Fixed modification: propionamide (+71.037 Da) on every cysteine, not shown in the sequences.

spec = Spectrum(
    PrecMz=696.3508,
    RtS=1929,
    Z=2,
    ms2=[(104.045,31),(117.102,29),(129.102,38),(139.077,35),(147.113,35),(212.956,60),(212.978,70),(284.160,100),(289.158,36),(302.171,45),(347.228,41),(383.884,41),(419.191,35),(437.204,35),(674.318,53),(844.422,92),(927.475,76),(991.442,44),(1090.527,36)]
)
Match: STLVM(ox)GIQQENR, probability 0.90
Modifications: oxidation on M5 | Formula: C56H98N18O21S | Calculated mass: 1390.6875 Da | From protein: FGFR1 onco partner 2 (FGFR1OP2, A0A3Q1M7M7) | Neutral mass: 1390.687 Da
Matched peaks: y2 at 289.158 | y5 at 674.318 | y7 at 844.422 | y9 at 1090.527 | b3 at 302.171 | b3-18 at 284.160

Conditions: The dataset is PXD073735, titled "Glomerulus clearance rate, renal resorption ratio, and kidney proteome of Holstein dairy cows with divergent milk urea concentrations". The sample was sourced from Bos taurus. Protein cleavage by trypsin. The instrument was Q Exactive HF.